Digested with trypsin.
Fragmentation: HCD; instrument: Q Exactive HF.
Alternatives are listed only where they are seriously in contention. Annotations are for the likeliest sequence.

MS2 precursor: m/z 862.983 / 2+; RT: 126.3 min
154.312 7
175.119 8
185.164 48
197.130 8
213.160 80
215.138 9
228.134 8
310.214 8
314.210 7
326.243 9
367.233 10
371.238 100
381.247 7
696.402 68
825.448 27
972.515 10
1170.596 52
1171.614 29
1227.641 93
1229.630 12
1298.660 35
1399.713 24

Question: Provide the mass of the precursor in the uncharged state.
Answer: Taking the proton mass 1.00728 off the m/z and then multiplying by 2 gives 1723.951 Da.

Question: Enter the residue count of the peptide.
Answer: The peptide has 16 residues.

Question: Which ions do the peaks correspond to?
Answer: 175.119 [y1+] | 185.164 [a2+] | 197.130 [int. PV] | 213.160 [b2+] | 215.138 [int. LT] | 326.243 [b3+] | 371.238 [y3+] | 696.402 [y6+] | 825.448 [y7+] | 972.515 [y8+] | 1170.596 [y10+] | 1227.641 [y11+] | 1298.660 [y12+] | 1399.713 [y13+]

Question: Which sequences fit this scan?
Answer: {"VLLTAGPTFEPIDPVR": 0.99}

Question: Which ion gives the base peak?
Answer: The ion observed at m/z 371.238 is y3+. It represents the last 3 residues (PVR), charge 1+.

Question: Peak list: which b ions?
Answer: b2 and b3.

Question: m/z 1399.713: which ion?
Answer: Identity of m/z 1399.713: y13+ - the last 13 residues (TAGPTFEPIDPVR), charge 1+.

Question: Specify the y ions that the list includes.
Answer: y1, y3, y6, y7, y8, y10, y11, y12 and y13.